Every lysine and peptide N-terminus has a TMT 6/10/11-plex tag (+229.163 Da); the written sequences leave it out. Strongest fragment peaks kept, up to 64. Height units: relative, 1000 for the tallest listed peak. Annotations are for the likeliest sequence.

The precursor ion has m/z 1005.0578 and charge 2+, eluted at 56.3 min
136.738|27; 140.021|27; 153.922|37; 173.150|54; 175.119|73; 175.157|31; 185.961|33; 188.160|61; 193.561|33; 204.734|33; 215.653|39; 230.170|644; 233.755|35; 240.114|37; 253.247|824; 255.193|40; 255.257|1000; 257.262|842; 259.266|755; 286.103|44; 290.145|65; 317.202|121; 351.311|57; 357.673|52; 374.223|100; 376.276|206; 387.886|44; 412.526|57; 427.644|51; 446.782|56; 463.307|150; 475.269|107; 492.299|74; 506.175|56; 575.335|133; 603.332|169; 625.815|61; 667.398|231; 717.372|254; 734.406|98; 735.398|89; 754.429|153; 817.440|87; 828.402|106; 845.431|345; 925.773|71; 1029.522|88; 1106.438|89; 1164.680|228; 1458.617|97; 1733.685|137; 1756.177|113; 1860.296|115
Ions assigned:
y1+	376.276
y2+	463.307
y4+	667.398
y5+	754.429
y9+	1164.680
b1+	317.202
b2+	374.223
b3+	475.269
b4+	603.332
b5+	717.372
b6+	845.431
b8+	1029.522
b6-NH3+	828.402
a4+	575.335
a6+	817.440
cleaved tag	230.170
Candidate sequences:
- SGTQNQPSLLSGFSK (prob. 99%)
Mods: only the fixed ones | Chemical formula: C82[13C]8H147N21[15N]2O28 | Theoretical neutral mass: 2008.0995 Da | Share of listed intensity explained: 37% | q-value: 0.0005 | Observed mass: 2008.101 Da | Stretches of unproven order: P7-S8, G12-F13

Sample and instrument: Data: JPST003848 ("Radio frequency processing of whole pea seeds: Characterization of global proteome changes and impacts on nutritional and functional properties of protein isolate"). The sample originates from Lathyrus oleraceus subsp. oleraceus. Conditions of this sample: material: seed protein isolate. Digestion was done with trypsin. Recorded on Q Exactive.